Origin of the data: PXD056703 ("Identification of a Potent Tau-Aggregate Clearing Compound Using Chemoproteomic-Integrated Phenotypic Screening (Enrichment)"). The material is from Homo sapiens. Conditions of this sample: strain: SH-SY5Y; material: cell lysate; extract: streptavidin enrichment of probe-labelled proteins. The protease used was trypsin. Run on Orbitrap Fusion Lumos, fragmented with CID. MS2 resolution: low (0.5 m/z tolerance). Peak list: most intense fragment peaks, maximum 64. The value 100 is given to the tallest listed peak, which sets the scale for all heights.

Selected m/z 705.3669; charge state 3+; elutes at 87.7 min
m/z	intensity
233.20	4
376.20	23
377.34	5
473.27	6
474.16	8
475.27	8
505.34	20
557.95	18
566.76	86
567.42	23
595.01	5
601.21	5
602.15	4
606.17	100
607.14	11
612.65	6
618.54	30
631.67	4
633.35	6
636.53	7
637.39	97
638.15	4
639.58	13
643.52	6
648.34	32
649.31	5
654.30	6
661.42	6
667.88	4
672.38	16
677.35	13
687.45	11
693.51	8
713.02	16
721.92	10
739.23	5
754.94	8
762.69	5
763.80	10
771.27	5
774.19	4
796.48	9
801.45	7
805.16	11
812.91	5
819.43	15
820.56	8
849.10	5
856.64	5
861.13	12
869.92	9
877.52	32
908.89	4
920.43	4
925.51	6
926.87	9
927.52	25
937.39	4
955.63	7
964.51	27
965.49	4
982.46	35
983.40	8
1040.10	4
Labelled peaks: 376.20 -> y1, 505.34 -> y2, 606.17 -> y3, 677.35 -> y4, 566.76 -> y9^2, 648.34 -> y10^2, 721.92 -> y11^2, 964.51 -> y16^2, 672.38 -> b7, 819.43 -> b8, 982.46 -> b9, 754.94 -> b15^2, 869.92 -> b17^2, 557.95 -> y9-H2O^2, 713.02 -> y11-H2O^2, 812.91 -> y13-H2O^2, 654.30 -> b7-H2O, 801.45 -> b8-H2O, 796.48 -> b16-H2O^2, 861.13 -> b17-H2O^2, 377.34 -> y1 M+1, 607.14 -> y3 M+1, 820.56 -> b8 M+1, 983.40 -> b9 M+1
Peptide: SVPTSTVFYPSDGVATEK(+229.16)
Confidence in the match: very strong, 99%
Monoisotopic mass: 2113.0782 Da | Precursor mass error: +0.3 ppm | Bond coverage: 8 of 17 | Organism: Homo sapiens | Stretches of unproven order: S1-V2, P3-V7, P10-V14